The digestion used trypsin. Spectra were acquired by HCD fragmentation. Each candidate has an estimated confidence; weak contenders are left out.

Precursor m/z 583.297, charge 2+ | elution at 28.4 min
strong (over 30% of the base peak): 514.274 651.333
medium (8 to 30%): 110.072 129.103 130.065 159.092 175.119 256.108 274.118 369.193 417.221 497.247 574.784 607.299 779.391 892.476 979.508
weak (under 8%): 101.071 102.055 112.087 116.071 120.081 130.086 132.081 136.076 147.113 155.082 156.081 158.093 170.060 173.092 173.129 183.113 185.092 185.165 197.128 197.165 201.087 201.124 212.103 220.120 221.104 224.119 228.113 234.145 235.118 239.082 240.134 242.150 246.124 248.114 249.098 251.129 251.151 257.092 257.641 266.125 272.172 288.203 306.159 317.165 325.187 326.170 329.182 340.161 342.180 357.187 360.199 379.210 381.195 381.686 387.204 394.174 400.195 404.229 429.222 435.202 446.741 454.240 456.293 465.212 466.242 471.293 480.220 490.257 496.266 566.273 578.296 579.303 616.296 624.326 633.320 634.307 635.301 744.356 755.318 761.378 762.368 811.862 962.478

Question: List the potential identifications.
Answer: WSIQHPGGQR (very high)

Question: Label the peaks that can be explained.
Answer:
101.07  immonium Q
110.07  immonium H
112.09  immonium R-NH3
155.08  internal PG
158.09  y1-NH3
159.09  immonium W
173.13  internal SI-CO
175.12  y1
183.11  internal SI-H2O
201.12  internal SI
212.10  internal PGG
235.12  internal HP
242.15  internal IQ
246.12  a2
256.11  b2-H2O
257.64  y5++
266.13  internal QH
274.12  b2
326.17  y6++
329.18  internal SIQ
340.16  internal PGGQ
360.20  y3
369.19  b3-H2O
379.21  internal IQH
381.69  y7-NH3++
387.20  b3
400.20  y4-NH3
417.22  y4
446.74  y8++
466.24  internal SIQH
490.26  y9++
497.25  b4-H2O
514.27  y5
574.78  parent-NH3++
634.31  b5-H2O
651.33  y6
762.37  y7-NH3
779.39  y7
892.48  y8
962.48  y9-NH3
979.51  y9